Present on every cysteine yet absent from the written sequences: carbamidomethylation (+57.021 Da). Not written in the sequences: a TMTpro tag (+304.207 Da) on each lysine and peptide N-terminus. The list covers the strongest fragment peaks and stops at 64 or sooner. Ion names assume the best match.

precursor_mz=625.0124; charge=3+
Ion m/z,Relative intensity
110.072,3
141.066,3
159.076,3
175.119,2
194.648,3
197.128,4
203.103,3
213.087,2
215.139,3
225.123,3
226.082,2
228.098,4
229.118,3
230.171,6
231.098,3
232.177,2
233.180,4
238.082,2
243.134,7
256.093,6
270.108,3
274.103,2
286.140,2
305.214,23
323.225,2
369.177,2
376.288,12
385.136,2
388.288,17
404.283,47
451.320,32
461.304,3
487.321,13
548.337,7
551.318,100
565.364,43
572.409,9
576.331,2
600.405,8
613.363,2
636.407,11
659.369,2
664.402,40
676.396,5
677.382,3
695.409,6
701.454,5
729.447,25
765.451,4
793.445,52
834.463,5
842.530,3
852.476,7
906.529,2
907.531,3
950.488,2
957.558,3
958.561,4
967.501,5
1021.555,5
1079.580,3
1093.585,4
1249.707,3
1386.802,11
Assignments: 451.320 = y_1, 565.364 = y_2, 852.476 = y_5, 967.501 = y_6, 404.283 = b_1, 551.318 = b_2, 664.402 = b_3, 793.445 = b_4, 906.529 = b_5, 1021.555 = b_6, 548.337 = y_2-17, 676.396 = y_3-18, 677.382 = y_3-17, 834.463 = y_5-18, 487.321 = b_2-64, 600.405 = b_3-64, 729.447 = b_4-64, 842.530 = b_5-64, 957.558 = b_6-64, 376.288 = a_1, 636.407 = a_3, 765.451 = a_4, 141.066 = int. GT-18, 159.076 = int. GT, 203.103 = int. TE-28, 213.087 = int. TE-18, 215.139 = int. IE-28, 225.123 = int. IE-18, 229.118 = int. LD, 231.098 = int. TE, 243.134 = int. IE, 256.093 = int. DGT-18, 274.103 = int. DGT, 286.140 = int. LDG, 305.214 = intact tag
Candidates:
#1 VM[Oxidation]IELDGTENK (prob. 0.99)
Modifications: oxidation on M2
Calculated monoisotopic mass: 1872.0160 Da
Mass error: -0.3 ppm
Matched intensity: 81%
Bond coverage: 8 of 10
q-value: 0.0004
Source protein: Alpha-enolase (LOC103048343, A0A9F2WH56)
Residues: 93-103
Species: Python bivittatus
Precursor neutral mass: 1872.015 Da
Stretches of unproven order: G7-E9

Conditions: The origin of the sample is Python bivittatus. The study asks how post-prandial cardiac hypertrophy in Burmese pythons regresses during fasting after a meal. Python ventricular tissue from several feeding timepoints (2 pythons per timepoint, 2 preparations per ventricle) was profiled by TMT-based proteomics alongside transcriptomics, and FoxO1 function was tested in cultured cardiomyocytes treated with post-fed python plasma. Conditions of this sample: material: heart ventricle tissue; mixed: pooled feeding timepoints (TMT multiplex). The digesting enzyme was trypsin. Instrument | Q Exactive HF-X. Processing: isotope clusters collapsed and converted to charge 1; other peaks left as measured.